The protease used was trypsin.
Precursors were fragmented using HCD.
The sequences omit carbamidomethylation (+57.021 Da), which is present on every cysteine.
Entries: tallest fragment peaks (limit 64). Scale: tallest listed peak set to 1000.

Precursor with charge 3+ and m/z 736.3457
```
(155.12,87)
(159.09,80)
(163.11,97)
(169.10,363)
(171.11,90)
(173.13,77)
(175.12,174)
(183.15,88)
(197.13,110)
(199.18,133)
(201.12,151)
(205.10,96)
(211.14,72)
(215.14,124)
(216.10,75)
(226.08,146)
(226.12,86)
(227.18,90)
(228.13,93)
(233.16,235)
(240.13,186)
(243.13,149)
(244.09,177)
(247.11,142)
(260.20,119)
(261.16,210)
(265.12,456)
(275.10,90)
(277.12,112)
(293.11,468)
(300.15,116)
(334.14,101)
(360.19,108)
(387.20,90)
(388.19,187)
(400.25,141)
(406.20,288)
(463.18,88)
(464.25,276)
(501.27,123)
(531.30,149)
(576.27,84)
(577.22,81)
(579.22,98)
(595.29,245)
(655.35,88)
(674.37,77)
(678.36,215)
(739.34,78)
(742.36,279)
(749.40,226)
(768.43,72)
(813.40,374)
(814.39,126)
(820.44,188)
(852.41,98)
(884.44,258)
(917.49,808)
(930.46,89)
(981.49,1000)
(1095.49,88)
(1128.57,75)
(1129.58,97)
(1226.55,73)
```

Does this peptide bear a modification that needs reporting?
Yes, the peptide is modified: oxidation on M17.

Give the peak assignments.
- y_2, 260.20
- y_4, 464.25
- y_5, 595.29
- y_6, 742.36
- y_7, 813.40
- y_8, 884.44
- y_9, 981.49
- b_2, 293.11
- b_3, 406.20
- b_7, 852.41
- b_9, 1095.49
- b_10, 1226.55
- y_4-CH4SO, 400.25
- y_6-CH4SO, 678.36
- y_7-CH4SO, 749.40
- y_8-CH4SO, 820.44
- y_9-CH4SO, 917.49
- b_2-H2O, 275.10
- b_3-H2O, 388.19
- b_4-H2O, 501.27
- a_2, 265.12
- int PAA, 240.13
- int IEG, 300.15
- int EGF, 334.14
- int PAAF, 387.20
- int EGFE, 463.18

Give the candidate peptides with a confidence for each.
1. EYIIEGFENMPAAFMGM(ox)LK | secure

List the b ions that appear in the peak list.
b2, b3, b7, b9 and b10.

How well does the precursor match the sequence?
Against the calculated m/z of 736.3456, the error is +0.2 ppm.